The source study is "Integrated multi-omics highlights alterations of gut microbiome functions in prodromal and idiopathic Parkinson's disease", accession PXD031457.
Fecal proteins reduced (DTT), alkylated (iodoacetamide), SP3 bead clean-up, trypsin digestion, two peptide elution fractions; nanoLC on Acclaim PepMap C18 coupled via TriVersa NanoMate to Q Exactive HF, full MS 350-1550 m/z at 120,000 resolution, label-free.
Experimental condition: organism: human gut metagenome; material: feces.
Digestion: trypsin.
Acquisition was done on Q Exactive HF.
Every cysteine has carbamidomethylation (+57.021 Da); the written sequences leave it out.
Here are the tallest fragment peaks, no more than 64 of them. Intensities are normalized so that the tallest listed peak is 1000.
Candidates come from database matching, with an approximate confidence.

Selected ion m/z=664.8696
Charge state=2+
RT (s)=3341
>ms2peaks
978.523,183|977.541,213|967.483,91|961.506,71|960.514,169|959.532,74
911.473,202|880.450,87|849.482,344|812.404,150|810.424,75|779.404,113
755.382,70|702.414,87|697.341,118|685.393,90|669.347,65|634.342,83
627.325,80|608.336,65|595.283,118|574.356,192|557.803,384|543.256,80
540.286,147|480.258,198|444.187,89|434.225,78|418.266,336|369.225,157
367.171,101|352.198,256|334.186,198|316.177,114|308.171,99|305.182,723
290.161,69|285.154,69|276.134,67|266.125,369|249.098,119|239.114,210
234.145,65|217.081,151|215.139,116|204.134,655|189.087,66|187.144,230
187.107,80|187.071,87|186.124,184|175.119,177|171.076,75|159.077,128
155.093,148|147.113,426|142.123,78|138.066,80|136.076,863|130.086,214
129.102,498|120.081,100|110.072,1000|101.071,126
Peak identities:
147.113: y1 +K
204.134: y2 +G
305.182: y3 +T
418.266: y4 +L
574.356: y6 +GV
702.414: y7 +Q
849.482: y8 +F
977.541: y9 +Q
557.803: y10^2 +H
215.139: b2 +LT
352.198: b3 +H
480.258: b4 +Q
627.325: b5 +F
755.382: b6 +Q
812.404: b7 +G
911.473: b8 +V
129.102: y1-H2O
130.086: y1-NH3
186.124: y2-H2O
187.107: y2-NH3
685.393: y7-NH3
959.532: y9-H2O
960.514: y9-NH3
334.186: b3-H2O
187.144: a2
159.077: internal-TG
239.114: internal-TH
266.125: internal-HQ
276.134: internal-QF
285.154: internal-QGV
367.171: internal-THQ
101.071: immonium Q
110.072: immonium H
120.081: immonium F
Suggested sequence: LTHQFQGVLTGK
Confidence: very high, 99%
Alternatives: none in contention
Modifications: none
Formula: C60H97N17O17
Monoisotopic mass: 1327.7248 Da
Error: -0.1 ppm
Intensity explained: 69%
Cleavages seen: 10 of 11
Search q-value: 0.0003
Precursor neutral mass: 1327.725 Da